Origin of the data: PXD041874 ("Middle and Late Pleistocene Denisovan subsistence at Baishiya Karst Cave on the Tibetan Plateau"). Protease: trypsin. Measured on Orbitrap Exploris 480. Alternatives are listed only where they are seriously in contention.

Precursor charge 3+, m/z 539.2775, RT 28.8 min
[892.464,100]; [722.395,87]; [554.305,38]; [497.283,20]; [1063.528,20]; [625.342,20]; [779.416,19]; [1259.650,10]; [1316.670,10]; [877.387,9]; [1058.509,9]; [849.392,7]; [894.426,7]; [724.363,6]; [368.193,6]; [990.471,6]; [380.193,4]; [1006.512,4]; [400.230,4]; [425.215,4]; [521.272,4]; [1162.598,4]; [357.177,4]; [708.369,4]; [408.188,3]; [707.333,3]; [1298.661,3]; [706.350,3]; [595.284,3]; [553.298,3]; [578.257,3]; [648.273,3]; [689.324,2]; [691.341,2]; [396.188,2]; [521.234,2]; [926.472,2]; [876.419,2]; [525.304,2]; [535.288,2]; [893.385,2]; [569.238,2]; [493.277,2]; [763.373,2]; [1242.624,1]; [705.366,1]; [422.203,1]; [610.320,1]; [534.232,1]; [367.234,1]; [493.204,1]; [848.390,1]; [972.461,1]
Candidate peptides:
* GEIGPVGNPGPSGPAGPR (99%)
Mods: none
Elemental formula: C69H110N22O23
Mass error: -0.5 ppm
Intensity explained: 54%
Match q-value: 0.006
Interpreted peaks:
357.177  b4
367.234  IGPV internal
368.193  PVGN internal
396.188  PGPSG internal
400.230  y4
497.283  y5
525.304  a6
535.288  b6-H2O
553.298  b6
554.305  y6
610.320  b7
706.350  b8-H2O
707.333  b8-NH3
724.363  b8
892.464  y10
1006.512  y11
1063.528  y12
1162.598  y13
1242.624  y14-NH3
1259.650  y14
1298.661  y15-H2O
1316.670  y15